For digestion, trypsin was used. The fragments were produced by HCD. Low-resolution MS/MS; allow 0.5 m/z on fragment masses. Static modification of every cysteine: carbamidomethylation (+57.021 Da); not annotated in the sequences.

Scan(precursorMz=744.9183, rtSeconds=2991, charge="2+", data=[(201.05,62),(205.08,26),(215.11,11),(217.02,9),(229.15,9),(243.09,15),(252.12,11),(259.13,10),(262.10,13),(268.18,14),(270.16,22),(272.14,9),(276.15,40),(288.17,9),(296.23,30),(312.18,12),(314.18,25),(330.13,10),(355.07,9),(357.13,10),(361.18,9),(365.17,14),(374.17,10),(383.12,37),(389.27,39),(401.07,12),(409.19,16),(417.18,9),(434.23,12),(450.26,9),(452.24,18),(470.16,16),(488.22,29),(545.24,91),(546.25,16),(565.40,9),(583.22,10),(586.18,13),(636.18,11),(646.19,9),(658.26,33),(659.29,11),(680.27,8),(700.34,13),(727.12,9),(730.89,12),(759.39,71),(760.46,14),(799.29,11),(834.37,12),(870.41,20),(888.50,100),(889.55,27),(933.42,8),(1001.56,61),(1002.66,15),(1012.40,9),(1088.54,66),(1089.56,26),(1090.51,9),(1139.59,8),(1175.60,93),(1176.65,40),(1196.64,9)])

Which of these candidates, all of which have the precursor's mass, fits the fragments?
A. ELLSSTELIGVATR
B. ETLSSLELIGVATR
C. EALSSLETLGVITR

C, which is EALSSLETLGVITR. Looking at matched b and y ions, we get 5 for A, 4 for B and 14 for C.

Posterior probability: 0.99
Interpreted peaks:
b2 201.05
y2-NH3 259.13
y2 276.15
b3 314.18
b4-H2O 383.12
y3 389.27
b4 401.07
b5-H2O 470.16
b5 or y4 488.22
y5 545.24
y5 M+1 546.25
b6-H2O 583.22
y6 658.26
y6 M+1 659.29
y7 759.39
y7 M+1 760.46
y8 888.50
y8 M+1 889.55
y9 1001.56
y9 M+1 1002.66
y10 1088.54
y10 M+1 1089.56
y11 1175.60
y11 M+1 1176.65